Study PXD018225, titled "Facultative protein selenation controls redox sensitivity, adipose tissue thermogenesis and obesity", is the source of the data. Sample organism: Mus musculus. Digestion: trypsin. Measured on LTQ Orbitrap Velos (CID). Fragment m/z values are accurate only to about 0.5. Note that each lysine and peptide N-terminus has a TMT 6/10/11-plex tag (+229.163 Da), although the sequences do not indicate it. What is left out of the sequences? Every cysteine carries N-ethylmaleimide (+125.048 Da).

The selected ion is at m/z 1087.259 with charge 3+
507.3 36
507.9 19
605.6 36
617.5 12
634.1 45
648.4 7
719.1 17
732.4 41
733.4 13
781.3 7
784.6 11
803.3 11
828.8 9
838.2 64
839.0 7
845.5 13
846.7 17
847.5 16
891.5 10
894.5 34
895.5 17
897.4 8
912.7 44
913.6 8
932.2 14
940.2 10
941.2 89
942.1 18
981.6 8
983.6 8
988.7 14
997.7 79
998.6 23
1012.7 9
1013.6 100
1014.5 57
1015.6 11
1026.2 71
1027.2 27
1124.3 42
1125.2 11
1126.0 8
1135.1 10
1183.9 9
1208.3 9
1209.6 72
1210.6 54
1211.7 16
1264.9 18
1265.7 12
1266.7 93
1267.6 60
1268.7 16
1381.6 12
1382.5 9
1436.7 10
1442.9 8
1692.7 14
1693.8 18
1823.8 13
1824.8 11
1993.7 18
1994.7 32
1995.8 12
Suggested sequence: VVGYFVSGCDPTIMGIGPVPAIN[Deamidated]GALK
Estimated confidence: highly likely
Mods: deamidation on N23
Theoretical neutral mass: 3258.7438 Da
Bond coverage: 15 of 26
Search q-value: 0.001
Species: Mus musculus
Matched peaks: 617.5 is y4; 732.4 is y5; 845.5 is y6; 1013.6 is y8; 507.3 is y8^2+; 1209.6 is y10; 605.6 is y10^2+; 1266.7 is y11; 1436.7 is y13; 719.1 is y13^2+; 784.6 is y14^2+; 891.5 is y16^2+; 940.2 is y17^2+; 1183.9 is y21^2+; 648.4 is b4; 894.5 is b6; 981.6 is b7; 1381.6 is b10; 1692.7 is b13; 846.7 is b13^2+; 1823.8 is b14; 912.7 is b14^2+; 941.2 is b15^2+; 1026.2 is b17^2+; 1124.3 is b19^2+; 1208.3 is b21^2+; 1264.9 is b22^2+; 1442.9 is b26^2+; 838.2 is b13-H2O^2+; 634.1 is y11^2+ or b9^2+; 988.7 is y18-H2O^2+ or b16-H2O^2+; 997.7 is y18^2+ or b16^2+; 733.4 is y5 13C; 895.5 is b6 13C; 1014.5 is y8 13C; 1210.6 is y10 13C; 1267.6 is y11 13C; 1382.5 is b10 13C; 1693.8 is b13 13C; 1824.8 is b14 13C